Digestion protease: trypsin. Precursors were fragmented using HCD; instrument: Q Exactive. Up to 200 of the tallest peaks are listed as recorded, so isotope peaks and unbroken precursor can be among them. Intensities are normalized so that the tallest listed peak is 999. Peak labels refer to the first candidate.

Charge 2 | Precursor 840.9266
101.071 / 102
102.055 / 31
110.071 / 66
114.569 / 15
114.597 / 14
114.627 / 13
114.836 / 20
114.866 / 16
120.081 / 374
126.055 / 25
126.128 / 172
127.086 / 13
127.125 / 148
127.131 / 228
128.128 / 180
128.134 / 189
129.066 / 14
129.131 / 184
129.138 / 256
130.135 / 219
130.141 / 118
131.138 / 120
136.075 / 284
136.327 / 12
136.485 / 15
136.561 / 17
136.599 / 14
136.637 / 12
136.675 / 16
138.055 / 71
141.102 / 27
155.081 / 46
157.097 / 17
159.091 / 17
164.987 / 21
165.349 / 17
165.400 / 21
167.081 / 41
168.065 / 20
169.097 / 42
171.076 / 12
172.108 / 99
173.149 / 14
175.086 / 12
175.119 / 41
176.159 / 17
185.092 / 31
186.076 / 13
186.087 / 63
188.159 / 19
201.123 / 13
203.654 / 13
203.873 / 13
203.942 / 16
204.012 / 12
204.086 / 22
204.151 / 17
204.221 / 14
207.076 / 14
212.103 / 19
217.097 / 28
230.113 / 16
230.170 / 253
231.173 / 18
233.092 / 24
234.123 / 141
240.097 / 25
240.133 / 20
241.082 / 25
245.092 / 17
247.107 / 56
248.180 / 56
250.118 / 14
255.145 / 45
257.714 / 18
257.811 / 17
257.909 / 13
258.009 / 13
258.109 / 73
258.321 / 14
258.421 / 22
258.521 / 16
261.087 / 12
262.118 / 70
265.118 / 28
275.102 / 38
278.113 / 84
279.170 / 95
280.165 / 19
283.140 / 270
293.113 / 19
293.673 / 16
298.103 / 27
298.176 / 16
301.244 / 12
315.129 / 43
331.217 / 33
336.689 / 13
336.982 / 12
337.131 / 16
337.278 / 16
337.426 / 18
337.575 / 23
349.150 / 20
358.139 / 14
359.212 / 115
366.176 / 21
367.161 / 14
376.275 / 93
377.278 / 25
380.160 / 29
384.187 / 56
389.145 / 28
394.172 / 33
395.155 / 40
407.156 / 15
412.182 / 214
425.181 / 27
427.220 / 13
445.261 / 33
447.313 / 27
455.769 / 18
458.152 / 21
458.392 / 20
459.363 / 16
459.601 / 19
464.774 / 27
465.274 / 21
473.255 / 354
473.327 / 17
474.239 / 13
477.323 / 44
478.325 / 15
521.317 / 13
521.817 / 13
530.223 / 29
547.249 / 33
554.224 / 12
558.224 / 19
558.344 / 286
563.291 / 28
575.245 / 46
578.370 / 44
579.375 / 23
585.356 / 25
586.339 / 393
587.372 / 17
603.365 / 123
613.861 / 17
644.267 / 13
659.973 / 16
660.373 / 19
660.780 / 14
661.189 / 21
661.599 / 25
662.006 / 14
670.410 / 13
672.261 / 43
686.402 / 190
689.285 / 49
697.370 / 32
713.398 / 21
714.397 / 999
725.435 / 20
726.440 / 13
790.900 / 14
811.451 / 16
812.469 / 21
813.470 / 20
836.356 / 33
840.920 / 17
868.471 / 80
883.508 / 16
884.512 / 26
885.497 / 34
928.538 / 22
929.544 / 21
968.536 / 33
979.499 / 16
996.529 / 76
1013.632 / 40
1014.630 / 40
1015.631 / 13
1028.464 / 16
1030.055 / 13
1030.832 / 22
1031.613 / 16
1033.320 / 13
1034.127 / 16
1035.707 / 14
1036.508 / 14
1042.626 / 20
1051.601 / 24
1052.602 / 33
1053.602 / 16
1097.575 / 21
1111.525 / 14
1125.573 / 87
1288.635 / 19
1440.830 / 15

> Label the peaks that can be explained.
y2 279.170, b1 359.212, b2 473.255, b3 586.339, b4 714.397, b5 811.451, b6 868.471, b7 996.529, b8 1125.573, b9 1288.635, b4-NH3 697.370, b7-NH3 979.499, a1 331.217, a2 445.261, a3 558.344, a4 686.402, a7 968.536, a8 1097.575, precursor++ 840.920, int PG-CO 127.086, int PG 155.081, int GQ 186.087, int QE-CO 230.113, int NF-CO 234.123, int QE-H2O 240.097, int YN-CO 250.118, int QE 258.109, int NF 262.118, int EY-CO 265.118, int EY-H2O 275.102, int YN 278.113, int QPG 283.140, int EY 293.113, int GQE 315.129, int EYN-H2O 389.145, int EYN 407.156, int PGQE 412.182, int YNF 425.181, int EYNF 554.224, int PGQEY 575.245, int PGQEYN 689.285, imm(Q) 101.071, imm(E) 102.055, imm(F) 120.081, imm(Y) 136.075, intact tag 230.170, reporter 126.128, reporter 127.125, reporter 127.131, reporter 128.128, reporter 128.134, reporter 129.131, reporter 129.138, reporter 130.135, reporter 130.141, reporter 131.138, intact tag M+1 231.173

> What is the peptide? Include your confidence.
{"[TMT6plex]-ENIQPGQEYNFL": "99%"}

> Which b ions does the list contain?
b1, b2, b3, b4, b5, b6, b7, b8 and b9.